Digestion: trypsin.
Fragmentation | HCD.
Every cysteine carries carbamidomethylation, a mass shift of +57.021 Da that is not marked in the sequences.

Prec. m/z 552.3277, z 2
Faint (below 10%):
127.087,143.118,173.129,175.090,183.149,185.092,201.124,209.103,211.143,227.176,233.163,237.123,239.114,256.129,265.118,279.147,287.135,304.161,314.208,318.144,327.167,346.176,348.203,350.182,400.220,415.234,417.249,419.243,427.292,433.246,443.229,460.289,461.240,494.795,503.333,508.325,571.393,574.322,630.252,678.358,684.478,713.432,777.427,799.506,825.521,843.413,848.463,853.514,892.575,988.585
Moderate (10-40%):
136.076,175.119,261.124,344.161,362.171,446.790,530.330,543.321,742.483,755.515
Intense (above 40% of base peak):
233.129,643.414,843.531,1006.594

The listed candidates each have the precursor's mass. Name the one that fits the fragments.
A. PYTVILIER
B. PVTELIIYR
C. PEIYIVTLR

A, PYTVILIER. b and y ions matched to peaks: 12 for A, 2 for B and 2 for C.

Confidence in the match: 0.99
Peak assignments: immonium Y at 136.076 | internal-TV-CO at 173.129 | y1 at 175.119 | internal-TV at 201.124 | internal-IL at 227.176 | a2 at 233.129 | internal-YT-CO at 237.123 | b2 at 261.124 | internal-YT at 265.118 | y2-NH3 at 287.135 | y2 at 304.161 | internal-TVI at 314.208 | b3-H2O at 344.161 | b3 at 362.171 | y3-NH3 at 400.220 | y3 at 417.249 | internal-TVIL at 427.292 | a4 at 433.246 | b4-H2O at 443.229 | b4 at 461.240 | y8-H2O++ at 494.795 | y4 at 530.330 | parent-H2O++ at 543.321 | b5 at 574.322 | y5 at 643.414 | y6 at 742.483 | y7-H2O at 825.521 | y7 at 843.531 | y8-H2O at 988.585 | y8 at 1006.594